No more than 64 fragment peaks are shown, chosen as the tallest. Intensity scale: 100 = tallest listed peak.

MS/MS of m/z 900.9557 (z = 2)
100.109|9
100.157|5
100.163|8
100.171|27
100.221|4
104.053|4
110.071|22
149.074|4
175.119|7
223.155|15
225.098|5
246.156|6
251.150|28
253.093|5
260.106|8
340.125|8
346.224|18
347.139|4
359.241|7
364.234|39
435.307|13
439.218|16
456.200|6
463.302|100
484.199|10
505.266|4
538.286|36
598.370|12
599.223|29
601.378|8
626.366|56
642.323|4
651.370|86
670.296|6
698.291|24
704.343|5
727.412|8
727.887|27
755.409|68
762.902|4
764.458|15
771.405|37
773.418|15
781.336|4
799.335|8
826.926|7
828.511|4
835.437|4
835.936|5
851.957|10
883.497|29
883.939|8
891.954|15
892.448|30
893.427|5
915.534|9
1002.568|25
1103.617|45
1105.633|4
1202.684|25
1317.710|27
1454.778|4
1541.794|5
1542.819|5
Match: MQSHDVTSSNINKIAR
Reliability: 99%
Also possible: none in contention
Molecular formula: C73H125N25O26S | Explained intensity: 39% | From protein: site-specific DNA-methyltransferase (adenine-specific) (Amuc_1521, B2ULF5) | Position in protein: 6-21 | Organism: Akkermansia muciniphila | Observed mass: 1799.897 Da | Stretches of unproven order: N10-I11, N12-K13
Labelled peaks:
104.053,imm M
110.071,imm H
175.119,y1
246.156,y2
260.106,b2
340.125,internal SHD
347.139,b3
359.241,y3
456.200,a4
484.199,b4
599.223,b5
601.378,y5
670.296,a6
698.291,b6
727.887,y13^2
762.902,y14-NH3^2
771.405,y14^2
781.336,b7-H2O
799.335,b7
826.926,y15-NH3^2
828.511,y7
835.437,y15^2
835.936,y15^2 iso1
891.954,precursor-H2O^2
892.448,precursor-NH3^2
915.534,y8
1002.568,y9
1103.617,y10
1202.684,y11
1317.710,y12
1454.778,y13
1541.794,y14

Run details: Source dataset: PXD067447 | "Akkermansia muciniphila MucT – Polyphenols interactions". The sample was prepared from Akkermansia muciniphila ATCC BAA-835. Conditions of this sample: strain: MucT (ATCC BAA-835); material: cells; medium: basal medium; treatment: vehicle control; time: 21 h. Digestion enzyme: trypsin. Instrument: Orbitrap Exploris 480, HCD.